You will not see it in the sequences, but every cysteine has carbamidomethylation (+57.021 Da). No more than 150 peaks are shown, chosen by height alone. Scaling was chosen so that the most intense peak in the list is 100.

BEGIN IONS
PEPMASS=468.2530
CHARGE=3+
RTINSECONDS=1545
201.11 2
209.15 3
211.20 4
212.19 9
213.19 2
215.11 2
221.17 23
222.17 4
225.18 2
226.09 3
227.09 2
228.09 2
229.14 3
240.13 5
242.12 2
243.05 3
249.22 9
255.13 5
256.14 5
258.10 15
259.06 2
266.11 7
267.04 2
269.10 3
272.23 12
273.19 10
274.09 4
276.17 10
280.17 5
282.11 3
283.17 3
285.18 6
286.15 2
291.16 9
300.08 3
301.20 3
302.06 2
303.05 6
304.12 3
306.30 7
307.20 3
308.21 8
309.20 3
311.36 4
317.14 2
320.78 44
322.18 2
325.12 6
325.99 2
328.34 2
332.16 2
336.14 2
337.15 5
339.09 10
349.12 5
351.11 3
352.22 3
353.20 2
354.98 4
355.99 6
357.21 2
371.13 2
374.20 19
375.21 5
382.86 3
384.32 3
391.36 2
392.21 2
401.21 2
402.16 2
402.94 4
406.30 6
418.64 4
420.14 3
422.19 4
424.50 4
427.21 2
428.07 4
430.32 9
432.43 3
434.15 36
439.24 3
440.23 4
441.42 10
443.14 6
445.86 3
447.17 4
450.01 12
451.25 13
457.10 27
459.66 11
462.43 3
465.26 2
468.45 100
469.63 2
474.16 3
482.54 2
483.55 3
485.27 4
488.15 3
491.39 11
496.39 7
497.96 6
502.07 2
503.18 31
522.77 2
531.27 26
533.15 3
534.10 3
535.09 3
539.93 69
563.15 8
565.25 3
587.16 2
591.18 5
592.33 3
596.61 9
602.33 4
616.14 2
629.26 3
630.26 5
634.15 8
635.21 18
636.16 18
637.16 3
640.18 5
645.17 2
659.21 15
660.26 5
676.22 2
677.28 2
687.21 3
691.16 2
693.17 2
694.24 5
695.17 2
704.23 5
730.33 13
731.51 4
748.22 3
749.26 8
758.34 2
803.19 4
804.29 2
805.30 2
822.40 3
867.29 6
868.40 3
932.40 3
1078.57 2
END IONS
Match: NPLPNHAGNLVEK
Estimated probability: 99%
Calculated mass: 1401.7365 Da
Mass error: +0.5 ppm
Share of listed intensity explained: 22%
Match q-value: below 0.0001
Source protein: UDP-N-acetylenolpyruvoylglucosamine reductase (murB, P18579)
Location: 229-241
Organism: Bacillus subtilis
Peak assignments: y10(2+) at 539.93, y8(2+) at 434.15, y6 at 659.21, y2-18 at 258.10, y7 at 730.33, y9(2+) at 491.39, y2 at 276.17, y12(3+) at 430.32, y11(2+) at 596.61, b2 at 212.19, y8 at 867.29, b3 at 325.12, y6 13C at 660.26, b4 at 422.19, y5 at 602.33, y7 13C at 731.51, y8 13C at 868.40, y10 at 1078.57

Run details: Source organism: Bacillus subtilis subsp. subtilis NCIB 3610 = ATCC 6051 = DSM 10. Recorded for this sample: strain: NCIB 3610; material: pellicle biofilm cells; time: 28 h. The digesting enzyme was trypsin. MS/MS fragmentation: HCD. Low-resolution MS/MS; allow 0.5 m/z on fragment masses.